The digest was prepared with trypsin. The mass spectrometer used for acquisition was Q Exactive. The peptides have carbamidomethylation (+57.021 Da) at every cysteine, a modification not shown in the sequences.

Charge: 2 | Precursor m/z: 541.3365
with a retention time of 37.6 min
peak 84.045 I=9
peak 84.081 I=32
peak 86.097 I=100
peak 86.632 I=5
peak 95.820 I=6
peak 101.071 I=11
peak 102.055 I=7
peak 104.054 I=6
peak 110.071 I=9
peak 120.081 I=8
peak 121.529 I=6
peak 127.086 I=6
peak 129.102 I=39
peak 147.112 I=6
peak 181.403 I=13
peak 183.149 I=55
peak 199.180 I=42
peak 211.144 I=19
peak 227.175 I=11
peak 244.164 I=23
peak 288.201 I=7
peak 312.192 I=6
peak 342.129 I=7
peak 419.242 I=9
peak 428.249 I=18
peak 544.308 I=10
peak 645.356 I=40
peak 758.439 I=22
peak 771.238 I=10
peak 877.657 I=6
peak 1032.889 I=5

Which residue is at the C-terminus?
Lysine, written K.

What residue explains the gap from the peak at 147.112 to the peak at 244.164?
The match is proline (P): gap 97.052, residue mass 97.053.

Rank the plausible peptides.
1. LIPLTTQAPK, probability 99%

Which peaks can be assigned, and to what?
* 86.097 = Imm-L/I
* 183.149 = internal IP-CO
* 199.180 = a(2)
* 645.356 = y(6)
* 129.102 = y(1)-H2O
* 84.081 = Imm-K-NH3
* 244.164 = y(2)
* 758.439 = y(7)
* 211.144 = internal IP
* 428.249 = y(8)(2+)
* 101.071 = Imm-Q
* 227.175 = b(2)
* 544.308 = y(5)
* 419.242 = y(8)-H2O(2+)
* 84.045 = Imm-Q-NH3
* 312.192 = internal PLT
* 147.112 = y(1)